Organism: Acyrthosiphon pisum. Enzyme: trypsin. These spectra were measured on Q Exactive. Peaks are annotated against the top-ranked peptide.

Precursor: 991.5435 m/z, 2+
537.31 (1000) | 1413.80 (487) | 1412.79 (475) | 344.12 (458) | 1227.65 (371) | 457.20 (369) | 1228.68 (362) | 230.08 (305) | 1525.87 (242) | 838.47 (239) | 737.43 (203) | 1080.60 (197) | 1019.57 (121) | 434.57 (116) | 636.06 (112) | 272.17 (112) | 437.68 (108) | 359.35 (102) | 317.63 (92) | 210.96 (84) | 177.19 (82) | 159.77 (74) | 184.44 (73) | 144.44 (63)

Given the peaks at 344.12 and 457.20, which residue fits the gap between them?
Peak-to-peak difference 113.08; matches leucine or isoleucine (L/I), residue mass 113.08.

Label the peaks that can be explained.
272.17 is y_2 +PR | 537.31 is y_5 +PPA | 737.43 is y_7 +SI | 838.47 is y_8 +T | 1080.60 is y_10 +EL | 1227.65 is y_11 +F | 1412.79 is y_13 +GK | 1525.87 is y_14 +L | 230.08 is b_2 +DN | 344.12 is b_3 +N | 457.20 is b_4 +L | 1413.80 is y_13 13C

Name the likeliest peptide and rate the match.
DNNLLGKFELTSIPPAPR
Reliability: 99%

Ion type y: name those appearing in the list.
y2, y5, y7, y8, y10, y11, y13 and y14.

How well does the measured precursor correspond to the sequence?
We calculate m/z 991.5389, so the error is +4.6 ppm.

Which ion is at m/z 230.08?
m/z 230.08 is identified as b_2, representing the first 2 residues (DN), charge 1+.